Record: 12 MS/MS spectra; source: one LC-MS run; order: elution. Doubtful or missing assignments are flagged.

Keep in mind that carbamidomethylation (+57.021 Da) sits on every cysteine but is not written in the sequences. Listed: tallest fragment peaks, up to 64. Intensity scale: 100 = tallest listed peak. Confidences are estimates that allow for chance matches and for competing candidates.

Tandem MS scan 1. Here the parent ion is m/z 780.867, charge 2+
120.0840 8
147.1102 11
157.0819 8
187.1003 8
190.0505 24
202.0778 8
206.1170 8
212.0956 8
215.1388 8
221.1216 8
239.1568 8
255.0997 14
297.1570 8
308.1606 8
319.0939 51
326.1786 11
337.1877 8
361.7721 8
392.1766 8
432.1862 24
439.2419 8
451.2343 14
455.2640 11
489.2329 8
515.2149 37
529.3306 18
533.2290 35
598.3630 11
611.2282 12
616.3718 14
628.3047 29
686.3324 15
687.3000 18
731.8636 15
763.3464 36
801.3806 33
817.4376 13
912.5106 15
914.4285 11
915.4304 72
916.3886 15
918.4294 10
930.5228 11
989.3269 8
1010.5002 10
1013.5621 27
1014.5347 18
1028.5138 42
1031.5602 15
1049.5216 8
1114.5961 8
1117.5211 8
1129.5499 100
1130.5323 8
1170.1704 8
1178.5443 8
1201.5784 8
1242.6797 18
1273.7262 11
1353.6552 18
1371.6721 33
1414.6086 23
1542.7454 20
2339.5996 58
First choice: (ac)-M(ox)ELTLNSSSS(ph)LIK
Estimated confidence: 0.50
Lower-ranked matches: (ac)-M(ox)ELTLNSSS(ph)SLIK (0.45)
The fragments leave the site open.
Peak identities, taking the likeliest candidate: 1129.55: y10, 915.43: y8, 319.09: b2, 1028.51: y9, 515.21: b4-18, 533.23: b4, 1371.67: y12, 801.38: y7, 628.30: b5-18, 432.19: b3, 190.05: b1, 1414.61: b12, 1353.66: y12-18, 529.33: y5-98, 686.33: y12^2, 731.86: precursor-98^2, 1031.56: y10-98, 616.37: y6-98, 817.44: y8-98, 147.11: y1, 930.52: y9-98, 1010.50: y9-18, 215.14: internal LT

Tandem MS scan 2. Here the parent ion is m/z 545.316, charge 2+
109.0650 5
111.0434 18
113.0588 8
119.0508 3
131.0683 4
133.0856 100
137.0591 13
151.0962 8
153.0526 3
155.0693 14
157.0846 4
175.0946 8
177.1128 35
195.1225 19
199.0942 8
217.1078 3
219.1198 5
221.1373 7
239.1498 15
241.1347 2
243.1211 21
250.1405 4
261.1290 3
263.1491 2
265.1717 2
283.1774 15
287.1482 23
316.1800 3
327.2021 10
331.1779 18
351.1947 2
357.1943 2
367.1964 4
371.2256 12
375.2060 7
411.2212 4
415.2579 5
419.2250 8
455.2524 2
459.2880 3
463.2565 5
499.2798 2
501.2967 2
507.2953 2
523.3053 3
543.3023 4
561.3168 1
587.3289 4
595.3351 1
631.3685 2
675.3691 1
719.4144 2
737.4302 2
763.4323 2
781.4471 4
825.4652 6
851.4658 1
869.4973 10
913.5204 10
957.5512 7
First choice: unknown

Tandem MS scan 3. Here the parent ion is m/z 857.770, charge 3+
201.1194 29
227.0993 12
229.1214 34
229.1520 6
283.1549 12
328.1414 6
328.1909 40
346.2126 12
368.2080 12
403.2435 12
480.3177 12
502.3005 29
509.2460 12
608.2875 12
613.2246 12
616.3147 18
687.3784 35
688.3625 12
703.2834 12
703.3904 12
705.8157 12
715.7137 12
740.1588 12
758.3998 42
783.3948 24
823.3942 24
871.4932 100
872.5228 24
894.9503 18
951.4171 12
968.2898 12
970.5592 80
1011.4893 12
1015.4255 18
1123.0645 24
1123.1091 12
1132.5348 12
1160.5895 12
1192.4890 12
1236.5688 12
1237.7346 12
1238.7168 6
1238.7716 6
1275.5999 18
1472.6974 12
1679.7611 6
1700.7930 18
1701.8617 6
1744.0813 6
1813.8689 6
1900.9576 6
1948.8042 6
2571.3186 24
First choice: DIVPETGAPVSTS(ph)PAVVIAANVGQAK
Estimated confidence: 0.65
Lower-ranked matches: DIVPETGAPVS(ph)TSPAVVIAANVGQAK (0.15); DIVPETGAPVST(ph)SPAVVIAANVGQAK (0.10)
The fragments leave the site open.
Peak identities, taking the likeliest candidate: 871.49: y9, 970.56: y10, 328.19: b3, 687.38: y7, 229.12: b2, 201.12: a2, 502.30: y5, 783.39: b8, 2571.32: precursor, 894.95: y18^2, 1700.79: b17, 346.21: y3, 480.32: internal PAVVI, 1123.11: y24-98^2, 1237.73: y13, 1813.87: b18

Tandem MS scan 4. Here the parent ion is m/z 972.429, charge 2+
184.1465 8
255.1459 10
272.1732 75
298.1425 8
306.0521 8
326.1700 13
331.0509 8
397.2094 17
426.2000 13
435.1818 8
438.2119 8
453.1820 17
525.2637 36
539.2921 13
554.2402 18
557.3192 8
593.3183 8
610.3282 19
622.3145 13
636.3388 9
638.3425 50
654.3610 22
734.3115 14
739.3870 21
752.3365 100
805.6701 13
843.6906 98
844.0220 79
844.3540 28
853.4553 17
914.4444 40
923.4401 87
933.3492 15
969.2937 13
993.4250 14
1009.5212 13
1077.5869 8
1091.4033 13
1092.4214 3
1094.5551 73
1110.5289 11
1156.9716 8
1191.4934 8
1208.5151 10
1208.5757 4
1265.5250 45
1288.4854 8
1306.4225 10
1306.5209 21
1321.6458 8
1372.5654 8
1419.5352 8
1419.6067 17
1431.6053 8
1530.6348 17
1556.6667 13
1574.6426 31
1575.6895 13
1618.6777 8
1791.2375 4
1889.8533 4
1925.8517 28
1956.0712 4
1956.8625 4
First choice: VPEAQITNSAT(ph)PTTT(ph)PR
Estimated confidence: 0.90
Lower-ranked matches: none close
Chemical formula: C75H128N22O34P2
Peak identities: 752.34: y6, 923.44: precursor-98^2, 272.17: y2, 1094.56: b11-98, 638.34: b6, 525.26: b5, 654.36: y6-98, 739.39: b7, 1306.52: y11, 554.24: y4, 1419.61: y12, 397.21: b4, 453.18: y3, 853.46: b8, 1530.63: y13-17, 933.35: y7, 734.31: y6-18, 993.43: y9-98, 1091.40: y9, 326.17: b3, 426.20: internal PEAQ, 255.15: y2-17, 1208.52: y11-98, 298.14: internal PEA, 435.18: y3-18, 1288.49: y11-18, 1618.68: y14

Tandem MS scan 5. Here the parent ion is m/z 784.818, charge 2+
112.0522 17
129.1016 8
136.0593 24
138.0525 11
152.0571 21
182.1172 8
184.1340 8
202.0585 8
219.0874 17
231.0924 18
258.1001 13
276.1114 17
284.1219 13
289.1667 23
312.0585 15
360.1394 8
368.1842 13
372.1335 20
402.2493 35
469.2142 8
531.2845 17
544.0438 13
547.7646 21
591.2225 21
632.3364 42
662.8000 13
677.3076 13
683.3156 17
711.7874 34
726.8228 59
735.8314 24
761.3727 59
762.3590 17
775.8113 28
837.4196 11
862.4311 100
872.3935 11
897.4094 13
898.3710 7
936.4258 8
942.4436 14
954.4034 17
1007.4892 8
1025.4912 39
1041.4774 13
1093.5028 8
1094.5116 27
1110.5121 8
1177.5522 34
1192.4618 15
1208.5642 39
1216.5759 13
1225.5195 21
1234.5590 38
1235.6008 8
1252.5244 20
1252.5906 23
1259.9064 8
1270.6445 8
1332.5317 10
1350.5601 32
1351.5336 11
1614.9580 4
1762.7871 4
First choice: AM(ox)GTS(ph)YTETELNR
Estimated confidence: 0.98
Lower-ranked matches: none close
Chemical formula: C60H98N17O28PS
Protein's organism: Arabidopsis thaliana
Peak identities: 862.43: y7, 761.37: y6, 632.34: y5, 1025.49: y8, 402.25: y3, 1350.56: y11, 775.81: precursor-18^2, 1094.51: y9-98, 735.83: precursor-98^2, 289.17: y2, 1252.59: y11-98, 547.76: y9-98^2, 531.28: y4, 1332.53: y11-18, 360.14: internal ETE, 1007.49: y8-18

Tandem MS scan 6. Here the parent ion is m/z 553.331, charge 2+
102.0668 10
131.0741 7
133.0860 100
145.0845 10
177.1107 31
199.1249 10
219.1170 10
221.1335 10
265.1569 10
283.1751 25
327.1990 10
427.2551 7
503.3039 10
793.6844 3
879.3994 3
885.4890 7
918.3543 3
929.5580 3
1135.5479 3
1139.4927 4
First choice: unidentified

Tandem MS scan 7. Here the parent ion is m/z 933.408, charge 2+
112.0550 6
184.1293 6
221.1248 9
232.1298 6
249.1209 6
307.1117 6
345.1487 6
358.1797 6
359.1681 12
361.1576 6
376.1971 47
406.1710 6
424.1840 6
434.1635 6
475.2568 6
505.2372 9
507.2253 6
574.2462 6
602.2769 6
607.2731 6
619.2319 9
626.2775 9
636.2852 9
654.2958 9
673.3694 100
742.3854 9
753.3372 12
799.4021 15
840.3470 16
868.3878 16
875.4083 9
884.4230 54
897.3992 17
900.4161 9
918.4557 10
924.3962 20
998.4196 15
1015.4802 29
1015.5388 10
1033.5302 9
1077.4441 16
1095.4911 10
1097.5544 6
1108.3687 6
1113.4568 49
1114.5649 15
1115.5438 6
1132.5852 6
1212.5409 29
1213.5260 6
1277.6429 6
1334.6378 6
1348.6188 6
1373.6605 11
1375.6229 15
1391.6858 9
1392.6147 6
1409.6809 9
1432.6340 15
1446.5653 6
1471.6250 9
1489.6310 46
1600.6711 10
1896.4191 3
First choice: FTQGGYVDTGS(ph)PTVGSGR
Estimated confidence: 0.95
Lower-ranked matches: none close
Chemical formula: C76H117N22O31P
Protein's organism: Arabidopsis thaliana
Peak identities: 673.37: y7, 884.42: precursor-98^2, 1113.46: y11, 376.20: y4, 1489.63: y15, 1015.48: y11-98, 1212.54: y12, 924.40: precursor-18^2, 897.40: y9, 868.39: b8, 840.35: y8, 1432.63: y14, 799.40: y9-98, 998.42: y10, 1114.56: y12-98, 359.17: b3-18, 1095.49: b11-98, 1600.67: y16-17, 636.29: b6-18, 221.12: a2, 654.30: b6, 742.39: y8-98, 1471.63: y15-18, 1334.64: y14-98, 249.12: b2, 358.18: y4-18, 406.17: internal QGGY, 475.26: y5

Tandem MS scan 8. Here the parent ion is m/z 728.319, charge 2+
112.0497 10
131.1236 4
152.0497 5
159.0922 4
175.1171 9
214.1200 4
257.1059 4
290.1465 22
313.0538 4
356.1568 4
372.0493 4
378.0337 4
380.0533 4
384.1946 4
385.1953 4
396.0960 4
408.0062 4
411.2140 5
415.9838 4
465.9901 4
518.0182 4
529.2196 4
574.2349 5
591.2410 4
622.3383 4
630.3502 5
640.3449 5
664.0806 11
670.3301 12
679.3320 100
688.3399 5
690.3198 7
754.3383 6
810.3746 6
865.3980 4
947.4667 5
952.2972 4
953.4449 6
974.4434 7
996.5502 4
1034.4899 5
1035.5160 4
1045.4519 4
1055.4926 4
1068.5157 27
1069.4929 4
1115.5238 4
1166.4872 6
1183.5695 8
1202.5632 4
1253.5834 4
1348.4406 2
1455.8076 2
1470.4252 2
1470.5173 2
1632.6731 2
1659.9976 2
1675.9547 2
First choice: RQGS(ph)SGIVWDDR
Estimated confidence: 0.35
Lower-ranked matches: none close
Peak identities: 679.33: precursor-98^2, 1068.52: b10-98, 290.15: y2, 175.12: y1, 1183.57: b11-98, 690.32: y5, 1166.49: b10, 411.21: b4-98, 574.23: y4-17, 947.47: y8, 159.09: Imm-W, 591.24: y4, 865.40: b8

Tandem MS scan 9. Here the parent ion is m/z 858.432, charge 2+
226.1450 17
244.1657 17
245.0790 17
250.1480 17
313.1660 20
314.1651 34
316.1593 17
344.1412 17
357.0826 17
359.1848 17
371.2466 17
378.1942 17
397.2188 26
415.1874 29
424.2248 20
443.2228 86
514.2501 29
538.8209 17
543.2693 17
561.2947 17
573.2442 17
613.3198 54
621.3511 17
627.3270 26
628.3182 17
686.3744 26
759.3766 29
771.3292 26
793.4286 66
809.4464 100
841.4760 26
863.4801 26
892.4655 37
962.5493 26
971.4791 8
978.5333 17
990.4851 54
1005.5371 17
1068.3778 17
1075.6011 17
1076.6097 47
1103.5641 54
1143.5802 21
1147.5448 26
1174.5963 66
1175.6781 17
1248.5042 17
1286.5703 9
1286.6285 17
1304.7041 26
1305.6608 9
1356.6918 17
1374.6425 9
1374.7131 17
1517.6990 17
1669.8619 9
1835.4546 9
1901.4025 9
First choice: VVDEVAIVHLTES(ph)PK
Estimated confidence: 0.85
Lower-ranked matches: VVDEVAIVHLT(ph)ESPK (0.10)
The fragments leave the site open.
Chemical formula: C73H123N18O27P
Peak identities, taking the likeliest candidate: 809.45: precursor-98^2, 793.43: y7-98, 1174.60: y10, 613.32: b6, 990.49: y8, 1103.56: y9, 1076.61: y10-98, 314.17: b3, 415.19: internal DEVA, 759.38: y13^2, 397.22: y7-98^2, 962.55: b9, 1304.70: y12-98, 244.17: y2, 245.08: internal DE, 543.27: y5-98, 628.32: y11-18^2, 1075.60: b10, 1175.68: y11-98, 1374.71: b13-98, 1517.70: y13

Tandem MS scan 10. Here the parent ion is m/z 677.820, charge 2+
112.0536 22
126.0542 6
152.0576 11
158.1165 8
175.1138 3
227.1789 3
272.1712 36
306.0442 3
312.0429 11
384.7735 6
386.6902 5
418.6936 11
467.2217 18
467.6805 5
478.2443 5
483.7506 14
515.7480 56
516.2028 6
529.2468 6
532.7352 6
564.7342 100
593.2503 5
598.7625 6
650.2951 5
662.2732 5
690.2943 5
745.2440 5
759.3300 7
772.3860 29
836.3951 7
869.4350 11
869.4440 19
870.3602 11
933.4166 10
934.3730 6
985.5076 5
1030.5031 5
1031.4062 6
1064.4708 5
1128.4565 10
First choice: LLPPPM(ox)NHS(ph)PR
Estimated confidence: 0.90
Lower-ranked matches: none close
Chemical formula: C56H92N17O18PS
Peak identities: 564.73: y9^2, 515.75: y9-98^2, 272.17: y2, 467.22: y8-98^2, 418.69: y7-98^2, 870.36: y7-64, 933.42: y8-98, 1128.46: y9, 836.40: y7-98, 516.20: y8^2, 532.74: y9-64^2, 934.37: y7, 1031.41: y8, 467.68: y7^2, 478.24: y4-98, 593.25: internal PPM(ox)NH, 690.29: internal PPPM(ox)NH, 1030.50: y9-98, 227.18: b2

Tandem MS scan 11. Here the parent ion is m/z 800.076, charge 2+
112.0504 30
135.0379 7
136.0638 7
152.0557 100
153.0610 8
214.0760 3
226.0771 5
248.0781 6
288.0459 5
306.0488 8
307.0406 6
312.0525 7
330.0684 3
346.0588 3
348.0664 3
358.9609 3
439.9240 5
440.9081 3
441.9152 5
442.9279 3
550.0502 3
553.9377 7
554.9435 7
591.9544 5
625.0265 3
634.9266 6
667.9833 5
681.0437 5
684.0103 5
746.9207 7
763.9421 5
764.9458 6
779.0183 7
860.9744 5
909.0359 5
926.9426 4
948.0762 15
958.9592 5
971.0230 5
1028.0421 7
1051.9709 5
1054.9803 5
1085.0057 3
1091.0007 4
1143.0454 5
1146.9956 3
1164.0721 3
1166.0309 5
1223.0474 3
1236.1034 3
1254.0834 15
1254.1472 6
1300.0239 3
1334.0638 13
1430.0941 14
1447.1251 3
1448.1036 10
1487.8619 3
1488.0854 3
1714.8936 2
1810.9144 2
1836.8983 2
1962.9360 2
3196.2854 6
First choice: no peptide assigned

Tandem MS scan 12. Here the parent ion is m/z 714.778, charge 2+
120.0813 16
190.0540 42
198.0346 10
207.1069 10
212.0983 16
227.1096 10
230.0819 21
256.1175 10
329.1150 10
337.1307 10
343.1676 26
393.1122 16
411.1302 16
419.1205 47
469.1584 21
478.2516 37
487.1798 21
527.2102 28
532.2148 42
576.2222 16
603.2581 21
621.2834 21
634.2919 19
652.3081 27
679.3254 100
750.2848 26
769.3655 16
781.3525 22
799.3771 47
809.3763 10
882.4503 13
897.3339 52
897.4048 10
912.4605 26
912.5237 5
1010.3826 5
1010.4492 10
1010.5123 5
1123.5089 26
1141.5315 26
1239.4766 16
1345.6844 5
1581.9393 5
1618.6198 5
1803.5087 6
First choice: (ac)-M(ox)NDLFSSSFS(ph)R
Estimated confidence: 0.70
Lower-ranked matches: (ac)-M(ox)NDLFSSS(ph)FSR (0.25)
The fragments leave the site open.
Protein's organism: Arabidopsis thaliana
Peak identities, taking the likeliest candidate: 897.33: y7, 419.12: b3, 799.38: y7-98, 190.05: b1, 532.21: b4, 652.31: y6-98, 1141.53: y10-98, 750.28: y6, 912.46: y8-98, 576.22: y4, 120.08: Imm-F, 1010.45: y8

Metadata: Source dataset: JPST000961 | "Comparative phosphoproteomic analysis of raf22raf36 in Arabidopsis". Sample origin: Arabidopsis thaliana. The study examines how the Raf-like kinases Raf36 and Raf22, which act downstream of SnRK2 kinases, shape abscisic acid (ABA) signalling in Arabidopsis. Phosphoproteomes of wild-type and raf22raf36-1 double mutant plants were compared to find proteins phosphorylated downstream of these kinases. Enzyme: trypsin. Data were collected on TripleTOF 5600.